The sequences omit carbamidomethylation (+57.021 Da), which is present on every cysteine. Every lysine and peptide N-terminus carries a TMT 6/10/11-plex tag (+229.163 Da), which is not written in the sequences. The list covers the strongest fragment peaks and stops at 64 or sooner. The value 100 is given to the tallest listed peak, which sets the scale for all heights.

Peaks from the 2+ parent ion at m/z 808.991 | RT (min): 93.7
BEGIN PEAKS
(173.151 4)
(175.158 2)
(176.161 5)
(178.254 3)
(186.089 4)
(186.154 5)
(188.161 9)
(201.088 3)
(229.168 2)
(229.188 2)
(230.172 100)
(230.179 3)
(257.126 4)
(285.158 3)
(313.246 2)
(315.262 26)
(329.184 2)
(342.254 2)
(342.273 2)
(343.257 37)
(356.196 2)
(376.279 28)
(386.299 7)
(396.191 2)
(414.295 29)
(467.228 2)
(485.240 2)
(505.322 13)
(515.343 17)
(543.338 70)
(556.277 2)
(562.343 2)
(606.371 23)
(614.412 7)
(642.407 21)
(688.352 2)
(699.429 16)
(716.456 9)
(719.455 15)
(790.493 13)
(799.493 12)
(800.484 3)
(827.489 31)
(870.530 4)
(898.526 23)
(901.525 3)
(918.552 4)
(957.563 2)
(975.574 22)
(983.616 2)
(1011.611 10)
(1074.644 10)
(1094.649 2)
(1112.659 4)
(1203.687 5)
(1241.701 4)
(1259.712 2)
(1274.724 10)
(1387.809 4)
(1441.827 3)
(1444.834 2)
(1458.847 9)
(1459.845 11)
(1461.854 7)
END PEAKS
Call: LAEVGQALTEK - 0.99
Bonds covered: 10 of 10
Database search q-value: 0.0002
Protein's organism: Desulfitobacterium hafniense
Measured neutral mass: 1615.967 Da
Order not fixed by the main ion series: none
Peak annotations:
- tag ion, 230.172
- b(3)+, 543.338
- b(1)+, 343.257
- b(6)+, 827.489
- b(2)+, 414.295
- y(1)+, 376.279
- a(1)+, 315.262
- y(3)+, 606.371
- b(7)+, 898.526
- y(7)+, 975.574
- b(4)+, 642.407
- a(3)+, 515.343
- b(5)+, 699.429
- y(4)+, 719.455
- y(5)+, 790.493
- y(2)+, 505.322
- a(6)+, 799.493
- y(10)+, 1274.724
- b(8)+, 1011.611
- y(8)+, 1074.644
- a(2)+, 386.299
- a(4)+, 614.412
- y(9)+, 1203.687
- a(7)+, 870.530
- internal GQA, 257.126
- internal GQ, 186.089
- b(9)+, 1112.659
- b(10)+, 1241.701
- y(6)+, 918.552
- internal VGQ, 285.158
- internal AE, 201.088
- precursor-NH3++, 800.484
- y(6)-NH3+, 901.525
- b(9)-H2O+, 1094.649
- a(8)+, 983.616
- y(7)-H2O+, 957.563
- internal VGQA, 356.196

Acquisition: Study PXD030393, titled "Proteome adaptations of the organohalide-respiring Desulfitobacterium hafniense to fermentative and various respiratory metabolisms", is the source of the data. organism=Desulfitobacterium hafniense DCB-2. The sample: strain: DCB-2; material: cells; extract: OFF-Gel peptide fraction; fraction: 02. Peptides were produced with trypsin as the protease. Acquisition details: instrument Orbitrap Fusion Lumos, fragmentation HCD.